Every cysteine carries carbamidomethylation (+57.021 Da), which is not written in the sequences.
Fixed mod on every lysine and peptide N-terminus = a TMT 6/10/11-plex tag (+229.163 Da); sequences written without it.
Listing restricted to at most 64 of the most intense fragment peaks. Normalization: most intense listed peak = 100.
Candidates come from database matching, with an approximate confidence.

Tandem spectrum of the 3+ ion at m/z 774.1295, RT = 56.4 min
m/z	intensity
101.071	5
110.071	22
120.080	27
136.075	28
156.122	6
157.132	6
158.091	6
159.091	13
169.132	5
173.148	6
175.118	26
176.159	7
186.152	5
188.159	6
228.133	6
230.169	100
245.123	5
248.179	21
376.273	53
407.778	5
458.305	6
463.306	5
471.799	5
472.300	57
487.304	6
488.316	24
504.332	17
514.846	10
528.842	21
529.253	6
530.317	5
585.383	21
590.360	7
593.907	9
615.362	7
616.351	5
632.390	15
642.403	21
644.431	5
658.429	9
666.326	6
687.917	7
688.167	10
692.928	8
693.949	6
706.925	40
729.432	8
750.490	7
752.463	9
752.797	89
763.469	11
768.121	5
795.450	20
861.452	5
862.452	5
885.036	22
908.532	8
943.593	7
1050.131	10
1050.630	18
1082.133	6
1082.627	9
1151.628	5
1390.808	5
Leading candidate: QKVEILNELYQQK (firm)
Mods: only the fixed ones
Formula: C97[13C]12H181N22[15N]3O29
Precursor error: -4.5 ppm
Matched intensity: 48%
Backbone bonds with an ion: 10 of 12
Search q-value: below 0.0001
Protein match: Transport and Golgi organization protein 1 homolog (Mia3, Q8BI84)
Measured neutral mass: 2319.367 Da
Stretches of unproven order: Q1-V3
Fragment matches: 101.071 (immonium Q); 136.075 (immonium Y); 230.169 (cleaved tag); 376.273 (y1); 407.778 (b3^2); 472.300 (b4^2); 487.304 (y2-NH3); 504.332 (y2); 528.842 (b5^2); 585.383 (b6^2); 615.362 (y3-NH3); 632.390 (y3); 642.403 (b7^2); 706.925 (b8^2); 763.469 (b9^2); 768.121 (prec-H2O^3); 795.450 (y4); 908.532 (y5); 943.593 (b4); 1151.628 (y7)

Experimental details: The sample comes from Mus musculus. Recorded for this sample: material: CD4+ T cell blasts; extract: streptavidin affinity purification; mixed: p110δ-AviTag vs control pull-down, unstimulated vs TCR-stimulated. Enzymatic digestion was performed using trypsin. Fragment spectra were generated by HCD and measured on Q Exactive Plus.